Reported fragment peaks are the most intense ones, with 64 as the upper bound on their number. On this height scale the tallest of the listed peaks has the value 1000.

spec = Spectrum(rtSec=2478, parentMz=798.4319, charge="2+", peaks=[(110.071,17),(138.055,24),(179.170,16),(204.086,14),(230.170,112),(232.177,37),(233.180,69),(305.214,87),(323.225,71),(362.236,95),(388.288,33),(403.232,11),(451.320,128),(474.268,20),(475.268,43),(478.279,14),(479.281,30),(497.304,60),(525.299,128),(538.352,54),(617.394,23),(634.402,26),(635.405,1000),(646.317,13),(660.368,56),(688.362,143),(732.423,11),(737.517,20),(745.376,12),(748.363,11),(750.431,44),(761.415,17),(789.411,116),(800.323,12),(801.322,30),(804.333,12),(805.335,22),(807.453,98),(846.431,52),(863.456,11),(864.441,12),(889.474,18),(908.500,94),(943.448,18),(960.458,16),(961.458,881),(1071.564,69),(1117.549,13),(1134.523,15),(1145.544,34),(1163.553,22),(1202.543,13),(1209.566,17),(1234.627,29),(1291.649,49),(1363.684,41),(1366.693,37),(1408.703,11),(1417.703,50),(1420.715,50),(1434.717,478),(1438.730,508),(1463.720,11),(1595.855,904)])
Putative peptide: [TMTpro]-GYYTGDPSK[TMTpro] 99%
Modified residues: a TMTpro tag on the N-terminus and a TMTpro tag on K9; Chemical formula: C60[13C]14H112N12[15N]4O22; Calculated monoisotopic mass: 1594.8488 Da; Error: +0.3 ppm; Measured neutral mass: 1594.849 Da
What each peak is:
m/z 305.214: intact tag
m/z 362.236: b1
m/z 451.320: y1
m/z 497.304: a2
m/z 525.299: b2
m/z 538.352: y2
m/z 617.394: y3-H2O
m/z 635.405: y3
m/z 660.368: a3
m/z 688.362: b3
m/z 732.423: y4-H2O
m/z 750.431: y4
m/z 761.415: a4
m/z 789.411: b4
m/z 807.453: y5
m/z 846.431: b5
m/z 908.500: y6
m/z 943.448: b6-H2O
m/z 961.458: b6
m/z 1071.564: y7
m/z 1117.549: a8
m/z 1145.544: b8
m/z 1234.627: y8
m/z 1595.855: precursor

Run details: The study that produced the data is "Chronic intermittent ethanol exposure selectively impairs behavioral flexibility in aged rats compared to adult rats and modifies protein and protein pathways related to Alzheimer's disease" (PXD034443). Origin (species): Rattus norvegicus. Proteins were digested with trypsin. The instrument used was Q Exactive HF.